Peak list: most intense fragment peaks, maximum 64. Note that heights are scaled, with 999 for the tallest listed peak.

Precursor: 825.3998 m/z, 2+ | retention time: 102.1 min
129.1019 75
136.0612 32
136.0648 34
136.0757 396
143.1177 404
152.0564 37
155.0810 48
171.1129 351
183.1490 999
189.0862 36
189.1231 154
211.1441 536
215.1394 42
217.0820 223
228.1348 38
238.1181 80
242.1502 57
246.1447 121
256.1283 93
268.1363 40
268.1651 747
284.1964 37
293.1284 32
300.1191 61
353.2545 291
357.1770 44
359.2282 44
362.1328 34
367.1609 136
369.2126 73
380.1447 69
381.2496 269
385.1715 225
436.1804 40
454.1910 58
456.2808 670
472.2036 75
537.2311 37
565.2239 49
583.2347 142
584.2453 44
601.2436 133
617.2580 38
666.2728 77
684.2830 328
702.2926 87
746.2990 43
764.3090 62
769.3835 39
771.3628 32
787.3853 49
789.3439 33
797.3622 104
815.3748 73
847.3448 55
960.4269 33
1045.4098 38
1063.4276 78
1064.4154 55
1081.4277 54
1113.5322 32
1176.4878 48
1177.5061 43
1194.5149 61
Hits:
#1 TDYPGTESETIPIGLG, very strong, 99%
Modified residues: none
Formula: C72H112N16O28
Monoisotopic mass: 1648.7832 Da
Error: +1.1 ppm
Share of listed intensity explained: 48%
Cleavages seen: 8 of 15
Protein: Secreted beta-glucosidase sun1 (sun1, Q4WGL5)
Fragment matches: {"136.0757": "imm. Y", "171.1129": "y2-H2O", "189.0862": "a2", "189.1231": "y2", "217.0820": "b2", "228.1348": "y3-H2O", "238.1181": "internal PGT-H2O", "246.1447": "y3", "256.1283": "internal PGT", "268.1651": "internal PIG", "284.1964": "internal IGL", "359.2282": "y4", "362.1328": "b3-H2O", "380.1447": "b3", "381.2496": "internal IPIG", "385.1715": "internal PGTE", "456.2808": "y5", "472.2036": "internal PGTES", "601.2436": "internal PGTESE", "617.2580": "b6-H2O", "746.2990": "b7-H2O", "764.3090": "b7", "1063.4276": "b10-H2O", "1081.4277": "b10", "1194.5149": "b11"}

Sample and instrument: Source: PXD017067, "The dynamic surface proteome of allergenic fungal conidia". Recorded for this sample: strain: CEA10; material: resting conidia. Cleavage enzyme: trypsin. Mass spectrometer: Q Exactive.